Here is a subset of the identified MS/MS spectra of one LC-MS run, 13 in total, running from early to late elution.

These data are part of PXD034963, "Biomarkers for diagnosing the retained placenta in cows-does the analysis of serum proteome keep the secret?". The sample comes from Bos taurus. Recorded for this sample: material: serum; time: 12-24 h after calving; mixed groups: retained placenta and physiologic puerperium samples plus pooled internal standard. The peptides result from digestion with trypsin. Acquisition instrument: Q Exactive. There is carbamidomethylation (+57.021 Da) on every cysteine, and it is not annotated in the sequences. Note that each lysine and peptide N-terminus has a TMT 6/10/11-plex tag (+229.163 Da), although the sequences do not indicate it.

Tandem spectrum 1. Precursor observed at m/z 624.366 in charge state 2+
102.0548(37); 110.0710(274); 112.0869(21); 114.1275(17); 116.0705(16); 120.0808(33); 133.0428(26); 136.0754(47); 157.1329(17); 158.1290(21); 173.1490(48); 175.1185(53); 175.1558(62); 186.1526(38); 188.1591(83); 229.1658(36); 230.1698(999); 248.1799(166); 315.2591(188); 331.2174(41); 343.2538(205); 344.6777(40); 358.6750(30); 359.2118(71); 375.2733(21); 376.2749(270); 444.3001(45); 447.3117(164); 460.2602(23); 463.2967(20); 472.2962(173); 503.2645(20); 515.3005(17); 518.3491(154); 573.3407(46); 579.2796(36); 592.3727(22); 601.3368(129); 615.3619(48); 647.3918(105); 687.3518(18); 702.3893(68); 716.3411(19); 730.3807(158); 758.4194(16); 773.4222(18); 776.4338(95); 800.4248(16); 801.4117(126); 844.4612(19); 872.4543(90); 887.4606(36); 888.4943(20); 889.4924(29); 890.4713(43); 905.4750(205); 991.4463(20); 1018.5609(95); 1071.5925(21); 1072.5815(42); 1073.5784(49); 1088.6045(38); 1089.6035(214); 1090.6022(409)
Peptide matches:
#1 IEEEAAK: 99%
Chemical formula: C49[13C]8H96N10[15N]2O18 | Observed mass: 1246.717 Da
Ions assigned: 102.0548 Imm-E; 230.1698 whole tag; 315.2591 a1; 343.2538 b1; 376.2749 y1; 444.3001 a2; 447.3117 y2; 472.2962 b2; 518.3491 y3; 573.3407 a3; 601.3368 b3; 615.3619 parent-H2O 2+; 647.3918 y4; 702.3893 a4; 730.3807 b4; 758.4194 y5-H2O; 773.4222 a5; 776.4338 y5; 801.4117 b5; 844.4612 a6; 872.4543 b6; 887.4606 y6-H2O; 905.4750 y6

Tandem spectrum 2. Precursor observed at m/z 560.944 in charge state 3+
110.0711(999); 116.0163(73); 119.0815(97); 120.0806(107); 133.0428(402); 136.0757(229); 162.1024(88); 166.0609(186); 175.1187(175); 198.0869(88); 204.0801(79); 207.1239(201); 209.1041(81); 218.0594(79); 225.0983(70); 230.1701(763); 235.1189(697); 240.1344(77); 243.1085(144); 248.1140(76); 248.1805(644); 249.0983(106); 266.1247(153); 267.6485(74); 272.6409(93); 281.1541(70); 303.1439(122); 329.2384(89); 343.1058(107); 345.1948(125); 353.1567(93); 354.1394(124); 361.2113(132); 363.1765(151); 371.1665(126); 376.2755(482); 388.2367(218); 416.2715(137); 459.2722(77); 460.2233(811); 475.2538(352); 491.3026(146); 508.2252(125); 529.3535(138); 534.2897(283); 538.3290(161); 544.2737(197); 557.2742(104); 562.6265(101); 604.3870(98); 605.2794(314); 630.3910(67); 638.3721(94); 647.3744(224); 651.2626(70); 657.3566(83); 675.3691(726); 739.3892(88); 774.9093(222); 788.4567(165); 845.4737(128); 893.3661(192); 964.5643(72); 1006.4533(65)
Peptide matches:
#1 MNSLLGCAPHQHS: 99%
Chemical formula: C67[13C]4H114N21[15N]O21S2 | Observed mass: 1679.810 Da
Ions assigned: 110.0711 Imm-H; 133.0428 Imm-C(cam); 225.0983 y2-H2O; 230.1701 whole tag; 243.1085 y2; 303.1439 y5 2+; 353.1567 y3-H2O; 354.1394 y3-NH3; 361.2113 b1; 363.1765 internal PHQ; 371.1665 y3; 475.2538 b2; 508.2252 y4; 534.2897 a3; 544.2737 b3-H2O; 605.2794 y5; 647.3744 a4; 657.3566 b4-H2O; 675.3691 b4; 788.4567 b5; 845.4737 b6; 893.3661 y8; 1006.4533 y9

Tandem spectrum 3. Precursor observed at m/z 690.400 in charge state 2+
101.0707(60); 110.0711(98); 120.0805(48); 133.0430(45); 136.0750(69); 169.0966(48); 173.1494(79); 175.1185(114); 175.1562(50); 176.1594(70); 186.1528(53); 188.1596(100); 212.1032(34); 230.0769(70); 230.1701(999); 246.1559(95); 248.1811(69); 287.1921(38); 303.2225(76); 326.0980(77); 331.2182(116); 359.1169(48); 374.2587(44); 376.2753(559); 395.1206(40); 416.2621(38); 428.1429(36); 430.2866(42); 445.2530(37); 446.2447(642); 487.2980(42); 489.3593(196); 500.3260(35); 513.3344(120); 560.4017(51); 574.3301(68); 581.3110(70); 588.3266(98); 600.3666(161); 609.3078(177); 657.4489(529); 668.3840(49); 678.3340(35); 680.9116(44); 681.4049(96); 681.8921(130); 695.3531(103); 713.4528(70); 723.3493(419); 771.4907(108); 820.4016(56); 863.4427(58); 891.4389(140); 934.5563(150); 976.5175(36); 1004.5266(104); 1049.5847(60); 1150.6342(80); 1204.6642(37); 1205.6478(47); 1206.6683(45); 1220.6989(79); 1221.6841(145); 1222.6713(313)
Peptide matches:
#1 TDYNPALK: 99%
Chemical formula: C57[13C]8H104N12[15N]2O18 | Observed mass: 1378.785 Da
Ions assigned: 136.0750 Imm-Y; 169.0966 internal PA; 212.1032 internal NP; 230.1701 whole tag; 303.2225 a1; 331.2182 b1; 376.2753 y1; 446.2447 b2; 489.3593 y2; 560.4017 y3; 581.3110 a3; 609.3078 b3; 657.4489 y4; 681.8921 parent-NH3 2+; 695.3531 a4; 723.3493 b4; 771.4907 y5; 820.4016 b5; 863.4427 a6; 891.4389 b6; 934.5563 y6; 1004.5266 b7; 1049.5847 y7

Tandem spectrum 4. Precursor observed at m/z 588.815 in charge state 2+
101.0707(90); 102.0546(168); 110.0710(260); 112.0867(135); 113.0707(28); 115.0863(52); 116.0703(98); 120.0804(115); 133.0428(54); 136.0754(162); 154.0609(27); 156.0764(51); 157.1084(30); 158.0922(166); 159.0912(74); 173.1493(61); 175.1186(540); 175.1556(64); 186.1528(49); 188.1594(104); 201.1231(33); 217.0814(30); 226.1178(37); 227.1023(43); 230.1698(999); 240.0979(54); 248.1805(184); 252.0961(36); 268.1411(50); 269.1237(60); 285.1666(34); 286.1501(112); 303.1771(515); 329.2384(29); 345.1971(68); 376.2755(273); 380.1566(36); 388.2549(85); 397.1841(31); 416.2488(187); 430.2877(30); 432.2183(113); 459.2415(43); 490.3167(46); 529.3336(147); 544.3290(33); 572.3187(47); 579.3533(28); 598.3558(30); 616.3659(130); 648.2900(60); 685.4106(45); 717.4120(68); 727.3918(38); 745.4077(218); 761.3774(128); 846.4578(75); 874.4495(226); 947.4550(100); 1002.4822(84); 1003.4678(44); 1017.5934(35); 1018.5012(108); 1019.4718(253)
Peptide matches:
#1 WLSEEQR: 99%
Chemical formula: C49[13C]4H82N13[15N]O16 | Observed mass: 1175.615 Da
Ions assigned: 101.0707 Imm-Q; 102.0546 Imm-E; 112.0867 Imm-R-NH3; 157.1084 y1-H2O; 158.0922 y1-NH3; 159.0912 Imm-W; 175.1186 y1; 230.1698 whole tag; 285.1666 y2-H2O; 286.1501 y2-NH3; 303.1771 y2; 388.2549 a1; 416.2488 b1; 432.2183 y3; 529.3336 b2; 598.3558 b3-H2O; 616.3659 b3; 648.2900 y5; 717.4120 a4; 727.3918 b4-H2O; 745.4077 b4; 761.3774 y6; 846.4578 a5; 874.4495 b5

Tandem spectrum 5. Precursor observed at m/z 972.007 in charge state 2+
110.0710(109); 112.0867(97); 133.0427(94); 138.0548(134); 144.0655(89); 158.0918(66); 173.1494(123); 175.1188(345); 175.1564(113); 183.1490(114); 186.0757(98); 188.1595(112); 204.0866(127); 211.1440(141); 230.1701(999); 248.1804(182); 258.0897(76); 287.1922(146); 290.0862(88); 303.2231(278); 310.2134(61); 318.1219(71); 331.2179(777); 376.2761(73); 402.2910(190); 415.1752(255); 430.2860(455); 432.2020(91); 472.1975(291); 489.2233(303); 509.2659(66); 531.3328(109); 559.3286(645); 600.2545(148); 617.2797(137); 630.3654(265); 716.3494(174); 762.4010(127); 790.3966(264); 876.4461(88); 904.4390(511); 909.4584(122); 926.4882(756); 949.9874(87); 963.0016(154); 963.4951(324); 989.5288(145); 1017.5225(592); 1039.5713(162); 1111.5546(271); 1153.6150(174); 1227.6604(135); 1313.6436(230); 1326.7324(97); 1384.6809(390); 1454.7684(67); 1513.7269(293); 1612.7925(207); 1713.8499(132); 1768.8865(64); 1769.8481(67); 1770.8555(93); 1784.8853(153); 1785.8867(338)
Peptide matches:
#1 TVEACNLPIVQGPCR: 99%
Chemical formula: C79[13C]4H140N23[15N]O25S2 | Observed mass: 1941.999 Da
Ions assigned: 112.0867 Imm-R-NH3; 133.0427 Imm-C(cam); 158.0918 y1-NH3; 175.1188 y1; 183.1490 internal LP-CO; 211.1440 internal LP; 230.1701 whole tag; 258.0897 internal PC; 303.2231 a1; 310.2134 internal PIV; 318.1219 y2-NH3; 331.2179 b1; 402.2910 a2; 415.1752 y3-NH3; 430.2860 b2; 432.2020 y3; 472.1975 y4-NH3; 489.2233 y4; 531.3328 a3; 559.3286 b3; 600.2545 y5-NH3; 617.2797 y5; 630.3654 b4; 716.3494 y6; 762.4010 a5; 790.3966 b5; 876.4461 a6; 904.4390 b6; 909.4584 y8-NH3; 926.4882 y8; 963.0016 parent-H2O 2+; 963.4951 parent-NH3 2+; 989.5288 a7; 1017.5225 b7; 1039.5713 y9; 1153.6150 y10; 1227.6604 b9; 1313.6436 y11; 1326.7324 b10; 1384.6809 y12; 1513.7269 y13; 1612.7925 y14; 1768.8865 b14

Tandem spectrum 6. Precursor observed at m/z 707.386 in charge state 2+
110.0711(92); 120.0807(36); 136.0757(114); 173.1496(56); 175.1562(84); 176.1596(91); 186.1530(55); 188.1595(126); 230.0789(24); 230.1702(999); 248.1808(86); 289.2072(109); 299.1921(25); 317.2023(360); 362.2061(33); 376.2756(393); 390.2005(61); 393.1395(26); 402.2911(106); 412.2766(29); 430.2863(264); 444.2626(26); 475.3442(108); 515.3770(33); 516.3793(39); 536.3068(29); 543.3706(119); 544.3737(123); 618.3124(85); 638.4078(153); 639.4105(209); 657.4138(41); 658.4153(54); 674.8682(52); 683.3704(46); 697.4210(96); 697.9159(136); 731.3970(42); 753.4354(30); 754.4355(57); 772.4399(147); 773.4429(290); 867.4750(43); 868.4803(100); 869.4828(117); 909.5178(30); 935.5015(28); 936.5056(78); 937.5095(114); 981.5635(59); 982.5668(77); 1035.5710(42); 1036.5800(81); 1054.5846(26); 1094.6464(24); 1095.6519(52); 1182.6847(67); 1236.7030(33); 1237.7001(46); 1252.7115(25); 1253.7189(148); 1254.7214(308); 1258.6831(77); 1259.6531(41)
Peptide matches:
#1 CVEIFCK: 90%
Chemical formula: C57[13C]8H106N12[15N]2O16S2 | Observed mass: 1412.757 Da
Ions assigned: 120.0807 Imm-F; 230.1702 whole tag; 362.2061 a1; 376.2756 y1; 390.2005 b1; 536.3068 y2; 618.3124 b3; 683.3704 y3; 731.3970 b4

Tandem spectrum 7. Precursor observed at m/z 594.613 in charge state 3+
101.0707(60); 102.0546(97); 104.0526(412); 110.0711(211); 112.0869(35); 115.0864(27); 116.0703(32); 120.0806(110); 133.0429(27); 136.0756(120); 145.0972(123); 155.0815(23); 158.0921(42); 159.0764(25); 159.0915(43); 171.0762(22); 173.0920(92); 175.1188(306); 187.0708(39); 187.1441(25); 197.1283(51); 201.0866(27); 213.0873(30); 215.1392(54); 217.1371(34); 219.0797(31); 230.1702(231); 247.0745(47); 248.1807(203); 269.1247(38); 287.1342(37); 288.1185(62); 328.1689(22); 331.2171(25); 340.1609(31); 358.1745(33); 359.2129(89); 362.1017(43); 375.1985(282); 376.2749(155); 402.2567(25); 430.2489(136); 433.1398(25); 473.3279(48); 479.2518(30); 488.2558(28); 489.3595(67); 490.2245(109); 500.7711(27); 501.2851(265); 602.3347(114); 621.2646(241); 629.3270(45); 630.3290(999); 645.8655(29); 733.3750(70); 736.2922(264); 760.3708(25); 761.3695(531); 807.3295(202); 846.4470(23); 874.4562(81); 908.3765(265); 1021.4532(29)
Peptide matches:
#1 EAAEMLTADMDAER: 99%
Chemical formula: C69[13C]4H121N18[15N]O28S2 | Observed mass: 1780.817 Da
Ions assigned: 102.0546 Imm-E; 104.0526 Imm-M; 112.0869 Imm-R-NH3; 145.0972 internal TA-CO; 155.0815 internal TA-H2O; 158.0921 y1-NH3; 159.0764 internal AD-CO; 173.0920 internal TA; 175.1188 y1; 187.0708 internal AD; 187.1441 internal LT-CO; 197.1283 internal LT-H2O; 201.0866 internal AE; 215.1392 internal LT; 219.0797 internal DM-CO; 230.1702 whole tag; 247.0745 internal DM; 287.1342 y2-NH3; 288.1185 internal TAD; 331.2171 a1; 358.1745 y3-NH3; 359.2129 b1; 362.1017 internal DMD; 375.1985 y3; 402.2567 a2; 430.2489 b2; 433.1398 internal ADMD; 490.2245 y4; 501.2851 b3; 602.3347 a4; 621.2646 y5; 630.3290 b4; 733.3750 a5; 736.2922 y6; 761.3695 b5; 807.3295 y7; 874.4562 b6; 908.3765 y8; 1021.4532 y9

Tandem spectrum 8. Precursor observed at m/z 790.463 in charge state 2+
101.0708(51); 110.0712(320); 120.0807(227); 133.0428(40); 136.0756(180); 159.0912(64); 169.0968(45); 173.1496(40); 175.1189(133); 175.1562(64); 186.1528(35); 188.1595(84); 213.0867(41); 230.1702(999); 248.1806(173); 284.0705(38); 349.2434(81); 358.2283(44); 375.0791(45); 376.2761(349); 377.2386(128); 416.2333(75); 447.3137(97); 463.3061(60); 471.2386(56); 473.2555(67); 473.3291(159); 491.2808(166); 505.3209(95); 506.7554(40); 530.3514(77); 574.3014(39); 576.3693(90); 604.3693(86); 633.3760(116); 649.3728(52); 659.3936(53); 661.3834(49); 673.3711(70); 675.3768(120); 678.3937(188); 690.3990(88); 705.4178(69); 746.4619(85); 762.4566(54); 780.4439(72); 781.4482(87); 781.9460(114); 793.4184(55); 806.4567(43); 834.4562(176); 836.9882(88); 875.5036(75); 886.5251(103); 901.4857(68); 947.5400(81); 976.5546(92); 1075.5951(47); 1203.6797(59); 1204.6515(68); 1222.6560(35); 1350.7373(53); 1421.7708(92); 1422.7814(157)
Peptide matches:
#1 FNLTEIQEK: 90%
Chemical formula: C66[13C]8H120N14[15N]2O21 | Observed mass: 1578.911 Da
Ions assigned: 101.0708 Imm-Q; 120.0807 Imm-F; 230.1702 whole tag; 349.2434 a1; 376.2761 y1; 377.2386 b1; 491.2808 b2; 505.3209 y2; 576.3693 a3; 604.3693 b3; 633.3760 y3; 705.4178 b4; 746.4619 y4; 781.4482 parent-H2O 2+; 781.9460 parent-NH3 2+; 806.4567 a5; 834.4562 b5; 875.5036 y5; 947.5400 b6; 976.5546 y6; 1075.5951 b7; 1203.6797 y8; 1204.6515 b8

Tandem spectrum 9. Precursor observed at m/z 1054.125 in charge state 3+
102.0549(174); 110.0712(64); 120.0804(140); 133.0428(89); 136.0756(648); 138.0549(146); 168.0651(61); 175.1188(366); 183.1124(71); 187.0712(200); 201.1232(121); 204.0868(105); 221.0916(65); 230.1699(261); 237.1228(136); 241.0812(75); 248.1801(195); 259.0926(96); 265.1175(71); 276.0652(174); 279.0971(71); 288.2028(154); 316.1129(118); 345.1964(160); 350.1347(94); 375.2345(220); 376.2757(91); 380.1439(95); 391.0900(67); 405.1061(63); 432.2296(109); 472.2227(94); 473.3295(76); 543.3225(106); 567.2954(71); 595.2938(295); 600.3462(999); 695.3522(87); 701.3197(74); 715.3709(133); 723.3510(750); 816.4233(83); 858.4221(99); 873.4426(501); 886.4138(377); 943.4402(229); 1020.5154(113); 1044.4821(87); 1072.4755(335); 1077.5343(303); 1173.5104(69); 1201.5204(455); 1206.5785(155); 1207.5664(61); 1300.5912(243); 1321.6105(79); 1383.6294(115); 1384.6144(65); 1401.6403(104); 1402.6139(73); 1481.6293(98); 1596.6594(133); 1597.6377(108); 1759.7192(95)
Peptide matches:
#1 DSYQYGEEVTYDCDEGFGTDGPASIR: 99%
Chemical formula: C132[13C]4H195N32[15N]O52S | Observed mass: 3159.353 Da
Ions assigned: 102.0549 Imm-E; 120.0804 Imm-F; 133.0428 Imm-C(cam); 136.0756 Imm-Y; 175.1188 y1; 183.1124 internal VT-H2O; 187.0712 internal GE; 201.1232 internal VT; 221.0916 internal YG; 230.1699 whole tag; 237.1228 internal TY-CO; 241.0812 internal EE-H2O; 259.0926 internal EE; 265.1175 internal TY; 276.0652 internal DC; 279.0971 internal YD; 288.2028 y2; 316.1129 internal GEE; 345.1964 b1; 350.1347 internal YGE; 375.2345 y3; 380.1439 internal TYD; 391.0900 internal DCD; 405.1061 internal CDE; 432.2296 b2; 543.3225 y5; 567.2954 a3; 595.2938 b3; 600.3462 y6; 695.3522 a4; 715.3709 y7; 723.3510 b4; 816.4233 y8; 858.4221 a5; 873.4426 y9; 886.4138 b5; 943.4402 b6; 1020.5154 y10; 1044.4821 a7; 1072.4755 b7; 1077.5343 y11; 1201.5204 b8; 1206.5785 y12; 1300.5912 b9; 1321.6105 y13; 1383.6294 b10-H2O; 1384.6144 b10-NH3; 1401.6403 b10; 1481.6293 y14; 1596.6594 y15; 1759.7192 y16

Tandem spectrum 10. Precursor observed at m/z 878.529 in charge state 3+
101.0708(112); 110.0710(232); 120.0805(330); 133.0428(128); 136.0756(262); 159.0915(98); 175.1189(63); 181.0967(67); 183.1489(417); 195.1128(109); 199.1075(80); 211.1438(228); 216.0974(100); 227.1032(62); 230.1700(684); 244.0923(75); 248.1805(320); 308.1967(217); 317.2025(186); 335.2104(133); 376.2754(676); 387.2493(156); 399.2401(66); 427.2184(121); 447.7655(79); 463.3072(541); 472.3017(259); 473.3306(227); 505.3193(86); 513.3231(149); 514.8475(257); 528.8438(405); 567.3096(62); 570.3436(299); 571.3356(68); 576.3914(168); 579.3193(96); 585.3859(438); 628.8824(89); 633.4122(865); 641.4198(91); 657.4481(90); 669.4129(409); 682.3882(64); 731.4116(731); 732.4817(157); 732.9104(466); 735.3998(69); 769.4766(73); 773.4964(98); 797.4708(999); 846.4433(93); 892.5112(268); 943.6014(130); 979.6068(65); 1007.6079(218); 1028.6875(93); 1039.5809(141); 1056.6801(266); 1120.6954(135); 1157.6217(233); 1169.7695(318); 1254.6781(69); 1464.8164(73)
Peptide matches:
#1 KADIGLLPPLPTLDPEEK: 99%
Chemical formula: C113[13C]12H208N23[15N]3O34 | Observed mass: 2632.565 Da
Ions assigned: 230.1700 whole tag; 308.1967 internal LPP; 376.2754 y1; 387.2493 b3 2+; 427.2184 internal PTLD; 472.3017 b5 2+; 505.3193 y2; 528.8438 b6 2+; 579.3193 y8 2+; 585.3859 b7 2+; 731.4116 y4; 732.9104 y11 2+; 773.4964 b3; 846.4433 y5; 943.6014 b5; 1028.6875 a6; 1056.6801 b6; 1157.6217 y8; 1169.7695 b7; 1464.8164 y11

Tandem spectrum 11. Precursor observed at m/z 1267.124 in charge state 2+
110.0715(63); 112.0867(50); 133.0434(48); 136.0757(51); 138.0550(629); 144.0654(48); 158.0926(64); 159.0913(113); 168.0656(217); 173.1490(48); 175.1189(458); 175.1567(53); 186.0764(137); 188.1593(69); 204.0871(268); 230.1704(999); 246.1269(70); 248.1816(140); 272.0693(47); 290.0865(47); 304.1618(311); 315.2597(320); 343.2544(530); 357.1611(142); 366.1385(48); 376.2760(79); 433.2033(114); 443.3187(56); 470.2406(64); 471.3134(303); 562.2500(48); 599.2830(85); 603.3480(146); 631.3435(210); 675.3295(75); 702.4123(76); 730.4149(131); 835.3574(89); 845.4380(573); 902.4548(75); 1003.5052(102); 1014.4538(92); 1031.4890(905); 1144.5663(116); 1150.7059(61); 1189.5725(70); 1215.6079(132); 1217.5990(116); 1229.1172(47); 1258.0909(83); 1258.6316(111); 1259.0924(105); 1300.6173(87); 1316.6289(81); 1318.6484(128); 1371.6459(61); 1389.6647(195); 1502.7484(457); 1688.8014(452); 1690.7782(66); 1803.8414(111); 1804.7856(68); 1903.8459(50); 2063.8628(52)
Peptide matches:
#1 IQCVDGEWTALPVCIEEER: 90%
Chemical formula: C106[13C]4H174N27[15N]O36S2 | Observed mass: 2532.233 Da
Ions assigned: 112.0867 Imm-R-NH3; 133.0434 Imm-C(cam); 158.0926 y1-NH3; 159.0913 Imm-W; 175.1189 y1; 230.1704 whole tag; 304.1618 y2; 315.2597 a1; 343.2544 b1; 357.1611 internal PVC; 433.2033 y3; 443.3187 a2; 470.2406 internal LPVC; 471.3134 b2; 562.2500 y4; 599.2830 internal PVCIE; 603.3480 a3; 631.3435 b3; 675.3295 y5; 702.4123 a4; 730.4149 b4; 835.3574 y6; 845.4380 b5; 902.4548 b6; 1003.5052 a7; 1014.4538 y8-NH3; 1031.4890 b7; 1144.5663 y9; 1215.6079 y10; 1217.5990 b8; 1258.0909 parent-H2O 2+; 1300.6173 b9-H2O; 1316.6289 y11; 1318.6484 b9; 1371.6459 b10-H2O; 1389.6647 b10; 1502.7484 b11; 1688.8014 y14; 1803.8414 y15

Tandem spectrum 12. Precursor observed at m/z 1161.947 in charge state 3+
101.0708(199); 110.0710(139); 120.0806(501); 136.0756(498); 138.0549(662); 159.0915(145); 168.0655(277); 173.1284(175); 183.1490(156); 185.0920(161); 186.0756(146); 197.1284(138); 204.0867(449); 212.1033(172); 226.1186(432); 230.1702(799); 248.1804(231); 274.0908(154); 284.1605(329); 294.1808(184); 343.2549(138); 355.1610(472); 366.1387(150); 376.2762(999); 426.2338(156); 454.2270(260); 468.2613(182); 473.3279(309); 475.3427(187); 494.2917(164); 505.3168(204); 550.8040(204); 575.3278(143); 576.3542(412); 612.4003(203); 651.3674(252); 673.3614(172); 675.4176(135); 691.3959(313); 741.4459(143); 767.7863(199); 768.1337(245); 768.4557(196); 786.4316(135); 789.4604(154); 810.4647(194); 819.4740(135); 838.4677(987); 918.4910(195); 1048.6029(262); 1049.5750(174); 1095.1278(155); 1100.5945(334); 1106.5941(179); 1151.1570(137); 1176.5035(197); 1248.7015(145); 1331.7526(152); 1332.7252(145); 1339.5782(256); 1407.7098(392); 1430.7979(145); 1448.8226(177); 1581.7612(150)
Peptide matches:
#1 LFNSFPITVTVPQEVSSPNFMENVAEK at M+1: 90%
Chemical formula: C153[13C]8H250N34[15N]2O47S | Observed mass: 3482.819 Da (M+1 peak)
Ions assigned: 101.0708 Imm-Q; 120.0806 Imm-F; 230.1702 whole tag; 343.2549 b1; 355.1610 internal PQE; 376.2762 y1; 426.2338 internal TVPQ; 454.2270 internal VPQE; 505.3168 y2; 576.3542 y3; 675.4176 y4; 691.3959 b4; 789.4604 y5; 810.4647 a5; 838.4677 b5; 918.4910 b6-NH3; 1048.6029 b7; 1248.7015 b9; 1331.7526 b10-H2O; 1332.7252 b10-NH3; 1407.7098 y10; 1430.7979 b11-H2O; 1448.8226 b11; 1581.7612 y12

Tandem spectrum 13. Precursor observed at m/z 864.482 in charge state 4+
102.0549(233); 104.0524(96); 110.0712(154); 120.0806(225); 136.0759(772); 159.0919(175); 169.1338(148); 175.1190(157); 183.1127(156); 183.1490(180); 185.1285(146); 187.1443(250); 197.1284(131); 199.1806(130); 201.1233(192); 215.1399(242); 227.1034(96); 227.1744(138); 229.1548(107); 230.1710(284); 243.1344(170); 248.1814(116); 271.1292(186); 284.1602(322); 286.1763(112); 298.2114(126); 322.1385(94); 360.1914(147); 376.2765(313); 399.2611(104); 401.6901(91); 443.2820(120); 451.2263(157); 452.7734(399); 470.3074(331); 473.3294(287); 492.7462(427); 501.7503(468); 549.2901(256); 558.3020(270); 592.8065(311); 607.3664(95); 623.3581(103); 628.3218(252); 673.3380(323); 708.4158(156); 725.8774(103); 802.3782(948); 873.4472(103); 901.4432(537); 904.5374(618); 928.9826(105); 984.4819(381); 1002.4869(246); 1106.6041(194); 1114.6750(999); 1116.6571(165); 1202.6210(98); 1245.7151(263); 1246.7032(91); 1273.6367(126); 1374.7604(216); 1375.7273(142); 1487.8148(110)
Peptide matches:
#1 GGVDDEVTLSAYITIALLEMPLLVTHSIVR: 90%
Chemical formula: C153[13C]4H261N36[15N]O47S | Observed mass: 3453.899 Da
Ions assigned: 102.0549 Imm-E; 104.0524 Imm-M; 110.0712 Imm-H; 136.0759 Imm-Y; 175.1190 y1; 230.1710 whole tag; 286.1763 internal TIA; 298.2114 internal IAL; 322.1385 internal SAY; 399.2611 internal ITIA; 443.2820 b3; 558.3020 b4; 673.3380 b5; 802.3782 b6; 873.4472 a7; 901.4432 b7; 984.4819 b8-H2O; 1002.4869 b8; 1202.6210 b10; 1273.6367 b11